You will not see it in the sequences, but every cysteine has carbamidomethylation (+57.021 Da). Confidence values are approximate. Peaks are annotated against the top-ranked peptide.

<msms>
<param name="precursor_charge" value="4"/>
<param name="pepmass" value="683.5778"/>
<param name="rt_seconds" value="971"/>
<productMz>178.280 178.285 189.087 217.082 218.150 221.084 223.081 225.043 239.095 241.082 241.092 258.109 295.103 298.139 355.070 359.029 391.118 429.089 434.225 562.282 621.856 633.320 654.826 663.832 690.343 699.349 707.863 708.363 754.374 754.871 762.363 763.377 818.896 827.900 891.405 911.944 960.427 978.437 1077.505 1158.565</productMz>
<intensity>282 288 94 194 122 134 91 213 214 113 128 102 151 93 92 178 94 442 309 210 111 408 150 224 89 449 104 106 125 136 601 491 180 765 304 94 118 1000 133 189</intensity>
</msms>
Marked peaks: 189.087 = a2, 217.082 = b2, 218.150 = y2, 258.109 = QE internal, 298.139 = b3-H2O, 434.225 = y4, 562.282 = y5, 633.320 = y6, 654.826 = b12-H2O^2, 663.832 = b12^2, 690.343 = b13-H2O^2, 699.349 = b13^2, 754.374 = b14-H2O^2, 754.871 = b14-NH3^2, 762.363 = y7, 763.377 = b14^2, 818.896 = b15-H2O^2, 827.900 = b15^2, 891.405 = y8, 911.944 = b17-H2O^2, 960.427 = y9-H2O, 978.437 = y9, 1077.505 = y10, 1158.565 = b10
Top hit: ESVKEEKQAEPAAQEVSEEAQSEAK, probability 99%
Mods: none; Formula: C112H183N31O48; Calculated monoisotopic mass: 2730.2832 Da; Mass error: -0.4 ppm; Share of listed intensity explained: 71%; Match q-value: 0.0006; Neutral mass: 2730.282 Da; Stretches of unproven order: E1-S2, V3-E10, P11-A12, S22-E23, A24-K25

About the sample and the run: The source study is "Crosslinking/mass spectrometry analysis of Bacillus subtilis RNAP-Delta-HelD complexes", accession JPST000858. Conditions of this sample: organism: Bacillus subtilis; material: purified RNA polymerase complex; genotype: RNAP from helD and rpoE (delta) deletion strain; treatment: none (RNAP alone); extract: SEC-enriched crosslinked peptides; fraction: SEC fraction 6. The proteins had been digested by trypsin. The measurements were made on Orbitrap Fusion Lumos.